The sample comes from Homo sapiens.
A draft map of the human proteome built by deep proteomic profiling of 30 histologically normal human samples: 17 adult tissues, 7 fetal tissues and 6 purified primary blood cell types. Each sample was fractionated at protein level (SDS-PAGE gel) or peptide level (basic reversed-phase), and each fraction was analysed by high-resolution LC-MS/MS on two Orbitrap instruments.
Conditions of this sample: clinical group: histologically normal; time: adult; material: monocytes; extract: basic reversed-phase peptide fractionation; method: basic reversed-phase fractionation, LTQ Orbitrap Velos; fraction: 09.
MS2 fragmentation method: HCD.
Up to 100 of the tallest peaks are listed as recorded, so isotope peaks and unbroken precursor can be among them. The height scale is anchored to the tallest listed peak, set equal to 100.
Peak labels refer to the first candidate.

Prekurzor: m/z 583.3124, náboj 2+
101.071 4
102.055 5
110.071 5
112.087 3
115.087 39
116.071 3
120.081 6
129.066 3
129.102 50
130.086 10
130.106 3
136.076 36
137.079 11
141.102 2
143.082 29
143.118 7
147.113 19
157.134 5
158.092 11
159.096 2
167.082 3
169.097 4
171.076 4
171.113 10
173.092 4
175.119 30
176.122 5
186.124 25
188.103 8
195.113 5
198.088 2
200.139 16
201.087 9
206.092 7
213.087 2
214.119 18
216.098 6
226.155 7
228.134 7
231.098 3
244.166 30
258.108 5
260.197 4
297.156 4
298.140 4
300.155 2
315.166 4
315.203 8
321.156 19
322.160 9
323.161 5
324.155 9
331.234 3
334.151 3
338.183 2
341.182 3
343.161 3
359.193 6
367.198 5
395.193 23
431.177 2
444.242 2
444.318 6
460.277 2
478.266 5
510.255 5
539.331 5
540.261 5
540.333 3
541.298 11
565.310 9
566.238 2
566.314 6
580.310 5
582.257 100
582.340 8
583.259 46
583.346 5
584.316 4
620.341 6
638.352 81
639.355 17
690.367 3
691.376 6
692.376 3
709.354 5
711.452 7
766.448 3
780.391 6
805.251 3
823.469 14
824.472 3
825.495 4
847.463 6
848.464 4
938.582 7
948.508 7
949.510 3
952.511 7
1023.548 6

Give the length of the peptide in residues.
11 residues.

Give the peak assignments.
| m/z | ion |
|---|---|
| 147.113 | y1 +K |
| 244.166 | y2 +P |
| 315.203 | y3 +A |
| 444.242 | y4 +E |
| 541.298 | y5 +P |
| 638.352 | y6 +P |
| 766.448 | y7 +K |
| 823.469 | y8 +G |
| 952.511 | y9 +E |
| 1023.548 | y10 +A |
| 143.082 | b1 +[Carbamyl]-V |
| 214.119 | b2 +A |
| 343.161 | b3 +E |
| 129.102 | y1-H2O |
| 130.086 | y1-NH3 |
| 226.155 | y2-H2O |
| 620.341 | y6-H2O |
| 115.087 | a1 |
| 186.124 | a2 |
| 315.166 | a3 |
| 141.102 | int. AP-CO |
| 169.097 | int. AP |
| 173.092 | int. AE-CO |
| 195.113 | int. PP |
| 201.087 | int. AE |
| 258.108 | int. AEG |
| 298.140 | int. PEA |
| 324.155 | int. PPE |
| 395.193 | int. PPEA |
| 102.055 | immonium E |
| 130.106 | y1-H2O+i |
| 639.355 | y6+i |
| 824.472 | y8+i |

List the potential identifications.
#1 [Carbamyl]-VAEGKPPEAPK: 99%

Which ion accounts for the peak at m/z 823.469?
m/z 823.469, ion y8, the last 8 residues (GKPPEAPK), charge 1+.